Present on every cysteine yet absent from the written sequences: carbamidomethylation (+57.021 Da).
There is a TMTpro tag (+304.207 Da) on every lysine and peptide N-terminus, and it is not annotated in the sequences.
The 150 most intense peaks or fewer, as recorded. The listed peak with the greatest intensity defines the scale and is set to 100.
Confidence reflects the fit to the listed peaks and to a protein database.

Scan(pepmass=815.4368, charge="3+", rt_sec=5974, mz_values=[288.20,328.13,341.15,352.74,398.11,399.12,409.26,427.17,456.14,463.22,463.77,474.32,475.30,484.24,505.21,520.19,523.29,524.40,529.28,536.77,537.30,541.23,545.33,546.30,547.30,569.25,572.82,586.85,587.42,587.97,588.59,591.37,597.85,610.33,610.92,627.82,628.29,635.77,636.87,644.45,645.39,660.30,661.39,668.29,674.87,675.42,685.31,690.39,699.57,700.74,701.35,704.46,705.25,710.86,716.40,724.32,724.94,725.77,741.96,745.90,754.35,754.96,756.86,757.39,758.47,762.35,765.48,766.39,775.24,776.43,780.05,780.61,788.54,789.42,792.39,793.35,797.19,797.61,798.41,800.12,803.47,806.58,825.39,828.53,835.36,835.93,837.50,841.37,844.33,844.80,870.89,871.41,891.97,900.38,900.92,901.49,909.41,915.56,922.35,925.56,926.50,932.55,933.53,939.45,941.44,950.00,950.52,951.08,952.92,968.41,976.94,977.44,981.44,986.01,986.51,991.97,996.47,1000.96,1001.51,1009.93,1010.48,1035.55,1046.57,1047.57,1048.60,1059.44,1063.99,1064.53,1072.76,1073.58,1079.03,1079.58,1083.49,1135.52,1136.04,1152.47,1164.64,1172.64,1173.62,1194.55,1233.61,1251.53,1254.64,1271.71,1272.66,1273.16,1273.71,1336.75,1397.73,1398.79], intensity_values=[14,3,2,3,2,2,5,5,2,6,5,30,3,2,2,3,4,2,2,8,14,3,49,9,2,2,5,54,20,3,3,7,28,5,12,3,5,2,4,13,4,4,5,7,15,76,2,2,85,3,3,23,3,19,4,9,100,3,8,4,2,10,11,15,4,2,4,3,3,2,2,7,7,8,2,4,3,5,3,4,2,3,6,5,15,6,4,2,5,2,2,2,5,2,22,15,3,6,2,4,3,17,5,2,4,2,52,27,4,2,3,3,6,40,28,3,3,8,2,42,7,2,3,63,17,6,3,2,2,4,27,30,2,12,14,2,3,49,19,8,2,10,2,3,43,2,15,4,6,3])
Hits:
1) SQALLDDPQPCSALVAWLR (99%)
PTMs: only the fixed ones
Theoretical neutral mass: 2443.2854 Da
Explained intensity: 45%
Bond coverage: 11 of 18
From protein: Transcriptional regulator, TetR family (KY5_5054c, A0A291QEN8)
Location: 69-87
Organism: Streptomyces formicae
Precursor neutral mass: 2443.289 Da
Fragment annotation:
288.20  y2
474.32  y3
475.30  y3 iso1
545.33  y4
546.30  y4 iso1
586.85  y10++
591.37  b3
644.45  y5
645.39  y5 iso1
699.57  y12++
704.46  b4
756.86  y13++
828.53  y7
835.36  b13-H2O++
900.92  b14++
932.55  b6
933.53  b6 iso1
950.52  b15++
986.01  b16++
1047.57  b7
1048.60  b7 iso1
1079.03  b17++
1136.04  b18++
1172.64  y10
1173.62  y10 iso1
1272.66  b9
1397.73  y12
1398.79  y12 iso1

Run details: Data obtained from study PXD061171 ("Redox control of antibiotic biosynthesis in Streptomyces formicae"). Sample origin: Streptomyces formicae. Recorded for this sample: material: whole-cell biomass; medium: SFM agar; time: 5 days growth. The proteins had been digested by trypsin. Peptides were fragmented with CID and the spectra were recorded on Orbitrap Eclipse. Low-resolution MS/MS; allow 0.5 m/z on fragment masses.